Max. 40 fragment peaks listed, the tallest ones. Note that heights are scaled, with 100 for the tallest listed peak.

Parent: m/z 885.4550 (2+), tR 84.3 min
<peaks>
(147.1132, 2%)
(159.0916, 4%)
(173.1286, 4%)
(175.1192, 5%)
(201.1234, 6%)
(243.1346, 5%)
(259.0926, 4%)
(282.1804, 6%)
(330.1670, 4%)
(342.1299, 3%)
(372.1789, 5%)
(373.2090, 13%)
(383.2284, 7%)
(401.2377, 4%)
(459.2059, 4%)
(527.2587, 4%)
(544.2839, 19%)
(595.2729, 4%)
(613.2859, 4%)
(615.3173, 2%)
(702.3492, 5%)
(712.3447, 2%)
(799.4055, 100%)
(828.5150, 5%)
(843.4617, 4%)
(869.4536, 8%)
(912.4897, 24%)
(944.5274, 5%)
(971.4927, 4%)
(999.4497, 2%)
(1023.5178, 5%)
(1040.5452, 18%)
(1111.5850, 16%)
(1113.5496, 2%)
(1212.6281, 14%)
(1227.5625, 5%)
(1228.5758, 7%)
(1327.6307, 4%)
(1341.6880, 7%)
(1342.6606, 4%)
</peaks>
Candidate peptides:
1) VSLEETAQLPSAPQGSR - 99%
Elemental formula: C74H124N22O28 | Precursor error: -0.1 ppm | Cleavages seen: 10 of 16 | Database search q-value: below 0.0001 | Species: Homo sapiens | Precursor neutral mass: 1768.895 Da
What each peak is:
<peaks>
(147.1132, 2%) [?]
(159.0916, 4%) [?]
(173.1286, 4%) [SL-CO internal]
(175.1192, 5%) [y1]
(201.1234, 6%) [SL internal]
(243.1346, 5%) [LE internal]
(259.0926, 4%) [EE internal]
(282.1804, 6%) [b3-H2O]
(330.1670, 4%) [SLE internal]
(342.1299, 3%) [?]
(372.1789, 5%) [LEE internal]
(373.2090, 13%) [?]
(383.2284, 7%) [?]
(401.2377, 4%) [?]
(459.2059, 4%) [SLEE internal]
(527.2587, 4%) [y5-NH3]
(544.2839, 19%) [y5]
(595.2729, 4%) [?]
(613.2859, 4%) [?]
(615.3173, 2%) [y6]
(702.3492, 5%) [y7]
(712.3447, 2%) [b7-H2O]
(799.4055, 100%) [y8]
(828.5150, 5%) [?]
(843.4617, 4%) [?]
(869.4536, 8%) [?]
(912.4897, 24%) [y9]
(944.5274, 5%) [?]
(971.4927, 4%) [b9]
(999.4497, 2%) [?]
(1023.5178, 5%) [y10-NH3]
(1040.5452, 18%) [y10]
(1111.5850, 16%) [y11]
(1113.5496, 2%) [?]
(1212.6281, 14%) [y12]
(1227.5625, 5%) [?]
(1228.5758, 7%) [?]
(1327.6307, 4%) [?]
(1341.6880, 7%) [y13]
(1342.6606, 4%) [?]
</peaks>

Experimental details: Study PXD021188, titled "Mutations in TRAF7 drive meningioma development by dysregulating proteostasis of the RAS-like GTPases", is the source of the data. Species sampled: Homo sapiens. Sample conditions: material: primary meningeal cells; extract: tryptic digest, total proteome. The protein sample was treated with trypsin for digestion. Measured on Q Exactive HF.